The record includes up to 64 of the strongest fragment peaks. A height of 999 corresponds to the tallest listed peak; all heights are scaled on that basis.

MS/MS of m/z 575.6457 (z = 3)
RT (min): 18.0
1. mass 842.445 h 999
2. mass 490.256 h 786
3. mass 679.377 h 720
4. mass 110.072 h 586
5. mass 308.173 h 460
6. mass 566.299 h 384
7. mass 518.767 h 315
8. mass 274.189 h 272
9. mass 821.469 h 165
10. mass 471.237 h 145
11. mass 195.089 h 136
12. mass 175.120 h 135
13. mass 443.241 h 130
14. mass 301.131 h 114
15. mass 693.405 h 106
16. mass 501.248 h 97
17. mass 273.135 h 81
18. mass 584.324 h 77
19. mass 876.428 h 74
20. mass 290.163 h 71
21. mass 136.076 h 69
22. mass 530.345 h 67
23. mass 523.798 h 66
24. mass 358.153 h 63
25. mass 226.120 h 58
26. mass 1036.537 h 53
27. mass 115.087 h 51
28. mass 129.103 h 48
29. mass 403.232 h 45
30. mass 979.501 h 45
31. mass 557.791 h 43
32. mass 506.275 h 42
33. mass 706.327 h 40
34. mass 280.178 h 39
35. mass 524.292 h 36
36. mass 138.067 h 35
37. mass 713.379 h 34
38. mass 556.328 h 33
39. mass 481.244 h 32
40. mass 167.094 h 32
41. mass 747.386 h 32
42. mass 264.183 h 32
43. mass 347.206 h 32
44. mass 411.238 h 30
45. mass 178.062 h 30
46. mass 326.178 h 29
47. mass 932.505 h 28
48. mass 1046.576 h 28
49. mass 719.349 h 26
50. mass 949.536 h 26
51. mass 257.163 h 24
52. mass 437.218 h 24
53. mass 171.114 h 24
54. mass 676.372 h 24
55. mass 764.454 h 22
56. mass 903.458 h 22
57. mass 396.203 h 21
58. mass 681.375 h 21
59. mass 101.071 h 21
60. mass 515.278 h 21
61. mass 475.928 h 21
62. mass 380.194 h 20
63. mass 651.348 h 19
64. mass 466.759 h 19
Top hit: ADLHEIPQGAYNIRK
Confidence in the match: 95%
Modified residues: none; Formula: C76H121N23O23; Matched intensity: 20%; Bond coverage: 8 of 14; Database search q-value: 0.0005; From protein: Conserved protein (DEACI_2399, A0A8S0WYY6); Residues: 14-28; Observed mass: 1723.915 Da; Order taken from the database: A1-L3, E5-I6, N12-K15
Identified fragments: y4 (530.345), y5 (693.405), y5(2+) (347.206), y6 (764.454), y7 (821.469), y7(2+) (411.238), y8 (949.536), y9 (1046.576), y9(2+) (523.798), y12(2+) (713.379), y12(3+) (475.928), b4 (437.218), b9(2+) (481.244), y1-H2O (129.103), y4-NH3(2+) (257.163), y5-NH3 (676.372), y8-NH3 (932.505), y8-NH3(2+) (466.759), y9-NH3(2+) (515.278), immonium Q (101.071), immonium H (110.072), immonium Y (136.076)

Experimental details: The biological material was derived from Acididesulfobacillus acetoxydans. Peptides were generated by digestion with trypsin. For these measurements the instrument was Orbitrap Exploris 480 and fragmentation was done by HCD.